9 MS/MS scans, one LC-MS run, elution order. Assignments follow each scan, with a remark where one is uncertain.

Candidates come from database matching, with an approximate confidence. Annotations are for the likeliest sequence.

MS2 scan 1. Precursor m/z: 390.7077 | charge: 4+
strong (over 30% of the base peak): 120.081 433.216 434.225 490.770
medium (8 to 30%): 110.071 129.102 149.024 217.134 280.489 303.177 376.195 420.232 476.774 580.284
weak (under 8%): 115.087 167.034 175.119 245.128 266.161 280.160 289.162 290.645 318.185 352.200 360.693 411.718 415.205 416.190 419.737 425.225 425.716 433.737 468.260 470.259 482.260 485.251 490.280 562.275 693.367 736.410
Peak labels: 175.119 y1 +R, 289.162 y2 +N, 376.195 y3 +S, 433.216 y4 +G, 580.284 y5 +F, 290.645 y5^2, 693.367 y6 +L, 266.161 b2 +HK, 360.693 b6^2, 434.225 b7^2 +F, 490.770 b8^2 +L, 415.205 y4-H2O, 416.190 y4-NH3, 562.275 y5-H2O, 411.718 y7-H2O^2, 425.225 b7-H2O^2, 425.716 b7-NH3^2, 482.260 b8-NH3^2, 217.134 int. PF-CO, 245.128 int. PF, 110.071 immonium H, 120.081 immonium F
Proposed peptide: HKNKN[Deamidated]PFLFGSNR
Estimated confidence: tentative
Lower-ranked matches: HKN[Deamidated]KNPFLFGSNR [tentative]
Same sequence; the site is what is uncertain.

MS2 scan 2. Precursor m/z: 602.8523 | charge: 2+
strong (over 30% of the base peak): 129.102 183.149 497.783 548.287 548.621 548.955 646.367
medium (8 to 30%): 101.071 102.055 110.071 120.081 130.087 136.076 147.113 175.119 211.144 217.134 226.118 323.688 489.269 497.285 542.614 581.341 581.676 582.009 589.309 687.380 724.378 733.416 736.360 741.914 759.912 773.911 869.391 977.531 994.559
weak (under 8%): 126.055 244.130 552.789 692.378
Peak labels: 175.119 y1 +R, 497.285 y4 +PQP, 994.559 y8, 497.783 y8^2, 211.144 b2 +PI, 733.416 y6-NH3, 977.531 y8-NH3, 489.269 y8-NH3^2, 183.149 a2, 101.071 immonium Q, 120.081 immonium F
Proposed peptide: PIPFPRPQPR
Estimated confidence: tentative

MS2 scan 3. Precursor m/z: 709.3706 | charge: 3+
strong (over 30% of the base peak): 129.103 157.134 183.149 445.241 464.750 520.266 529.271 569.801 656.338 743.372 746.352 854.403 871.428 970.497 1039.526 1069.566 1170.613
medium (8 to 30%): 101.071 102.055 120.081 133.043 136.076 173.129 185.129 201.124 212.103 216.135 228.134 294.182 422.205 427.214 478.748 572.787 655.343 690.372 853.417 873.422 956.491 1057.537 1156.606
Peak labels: 445.241 y4, 656.338 y6 +PN, 743.372 y7 +S, 871.428 y8 +Q, 970.497 y9 +V, 1069.566 y10 +V, 1170.613 y11 +T, 185.129 b2 +AL, 746.352 b7, 422.205 b8^2 +P, 956.491 b9 +I, 478.748 b9^2, 1057.537 b10 +T, 529.271 b10^2, 1156.606 b11 +V, 129.103 y1-H2O, 216.135 y2-H2O, 853.417 y8-H2O, 854.403 y8-NH3, 427.214 y8-H2O^2, 1039.526 b10-H2O, 520.266 b10-H2O^2, 569.801 b11-H2O^2, 157.134 a2, 173.129 int. TV-CO, 201.124 int. TV, 212.103 int. PN, 228.134 int. VQ, 101.071 immonium Q, 133.043 immonium C(cam)
Proposed peptide: ALGKDTC[Carbamidomethyl]PITVVQSPNPNSK
Estimated confidence: firm

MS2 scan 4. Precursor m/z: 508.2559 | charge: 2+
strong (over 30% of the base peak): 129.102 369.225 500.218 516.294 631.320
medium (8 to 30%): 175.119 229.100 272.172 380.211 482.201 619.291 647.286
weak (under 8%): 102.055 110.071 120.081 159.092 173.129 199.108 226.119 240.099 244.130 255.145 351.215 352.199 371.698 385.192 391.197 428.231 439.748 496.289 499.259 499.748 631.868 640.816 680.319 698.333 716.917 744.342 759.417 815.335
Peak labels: 175.119 y1 +R, 272.172 y2 +P, 369.225 y3 +P, 516.294 y4 +F, 631.320 y5 +D, 759.417 y6 +K, 380.211 y6^2, 385.192 b3 +C[Pyro-carbamidomethyl]LK, 500.218 b4 +D, 647.286 b5 +F, 744.342 b6 +P, 255.145 y2-NH3, 351.215 y3-H2O, 352.199 y3-NH3, 371.698 y6-NH3^2, 229.100 a2, 619.291 a5, 244.130 int. KD, 391.197 int. KDF, 120.081 immonium F
Proposed peptide: C[Pyro-carbamidomethyl]LKDFPPR
Estimated confidence: fair

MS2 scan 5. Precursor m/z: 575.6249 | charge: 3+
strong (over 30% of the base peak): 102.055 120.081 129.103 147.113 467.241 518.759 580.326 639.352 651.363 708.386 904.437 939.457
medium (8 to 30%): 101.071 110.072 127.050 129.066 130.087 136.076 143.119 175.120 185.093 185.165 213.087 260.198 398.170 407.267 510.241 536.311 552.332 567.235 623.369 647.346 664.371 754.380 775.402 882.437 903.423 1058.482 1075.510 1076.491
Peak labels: 147.113 y1 +K, 260.198 y2 +L, 407.267 y3 +F, 536.311 y4 +E, 664.371 y5 +Q, 775.402 y6 +E[Dehydrated], 467.241 b3 +RFY, 580.326 b4 +L, 651.363 b5 +A, 708.386 b6 +G, 129.103 y1-H2O, 130.087 y1-NH3, 647.346 y5-NH3, 552.332 a4, 623.369 a5, 129.066 int. AG, 101.071 immonium Q, 102.055 immonium E, 120.081 immonium F, 136.076 immonium Y
Proposed peptide: RFYLAGNQE[Dehydrated]QEFLK
Estimated confidence: good

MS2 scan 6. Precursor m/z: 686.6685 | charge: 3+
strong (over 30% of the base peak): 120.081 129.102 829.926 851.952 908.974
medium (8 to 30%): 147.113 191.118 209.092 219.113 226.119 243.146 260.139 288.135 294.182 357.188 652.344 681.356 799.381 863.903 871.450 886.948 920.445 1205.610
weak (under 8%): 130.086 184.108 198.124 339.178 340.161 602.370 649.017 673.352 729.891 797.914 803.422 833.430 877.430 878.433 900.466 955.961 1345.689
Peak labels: no assignments
Proposed peptide: none found

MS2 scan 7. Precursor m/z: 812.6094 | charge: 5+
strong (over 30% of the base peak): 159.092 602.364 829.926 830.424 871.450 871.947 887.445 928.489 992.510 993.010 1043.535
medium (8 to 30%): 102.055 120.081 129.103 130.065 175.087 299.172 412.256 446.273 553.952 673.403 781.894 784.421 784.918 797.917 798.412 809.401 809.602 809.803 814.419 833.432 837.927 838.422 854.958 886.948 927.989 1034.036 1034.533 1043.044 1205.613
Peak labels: 446.273 y4, 602.364 y6 +GV, 673.403 y7 +A, 833.432 y8 +C[Carbamidomethyl], 1205.613 y11 +PFQ, 299.172 b3 +LNA, 412.256 b4 +L, 797.917 b15^2, 871.450 b16^2 +F, 927.989 b17^2 +I, 992.510 b18^2 +E, 1043.044 b19^2 +T, 1034.036 b19-H2O^2, 1034.533 b19-NH3^2, 102.055 immonium E, 120.081 immonium F, 159.092 immonium W, 798.412 b15^2+i, 871.947 b16^2+i, 928.489 b17^2+i, 993.010 b18^2+i
Proposed peptide: LNALKPDNRIESEGGFIETWNLNNKPFQC[Carbamidomethyl]AGVALSR
Estimated confidence: tentative

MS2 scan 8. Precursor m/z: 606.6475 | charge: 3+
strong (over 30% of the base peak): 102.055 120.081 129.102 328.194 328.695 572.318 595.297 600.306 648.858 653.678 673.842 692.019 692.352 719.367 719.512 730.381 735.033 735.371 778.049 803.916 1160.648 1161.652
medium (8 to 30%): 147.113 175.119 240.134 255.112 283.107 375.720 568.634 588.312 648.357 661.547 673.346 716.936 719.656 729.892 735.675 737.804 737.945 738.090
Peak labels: 147.113 y1 +K, 600.306 y10^2, 673.842 y11^2 +F, 730.381 y12^2 +L, 803.916 y13^2 +F, 568.634 y14^3 +P, 129.102 y1-H2O, 102.055 immonium E, 120.081 immonium F
Proposed peptide: NPFLFGSN[Deamidated]RFETLFK
Estimated confidence: tentative

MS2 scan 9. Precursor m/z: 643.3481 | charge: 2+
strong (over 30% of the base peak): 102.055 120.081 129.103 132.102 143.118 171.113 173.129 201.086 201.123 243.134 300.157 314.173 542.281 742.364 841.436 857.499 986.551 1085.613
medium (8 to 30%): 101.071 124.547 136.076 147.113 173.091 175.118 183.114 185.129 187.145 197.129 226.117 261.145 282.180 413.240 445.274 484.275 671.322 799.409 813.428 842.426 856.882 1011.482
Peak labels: 132.102 y1 +L, 261.145 y2 +E, 445.274 y4 +LA, 857.499 y8, 986.551 y9 +E, 171.113 b2 +GL, 300.157 b3 +E, 542.281 b5 +EL, 671.322 b6 +E, 742.364 b7 +A, 841.436 b8 +V, 243.134 y2-H2O, 314.173 y3-H2O, 143.118 a2, 173.091 int. EA-CO, 185.129 int. LA, 201.086 int. EA, 413.240 int. LEAV, 102.055 immonium E
Proposed peptide: GLEELEAVLAEL
Estimated confidence: firm

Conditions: The sample: material: tempeh; extract: SDS lysate, S-Trap tryptic peptides. The enzyme used for digestion was trypsin. The instrument in this experiment was Orbitrap Exploris 480; ions were fragmented by HCD.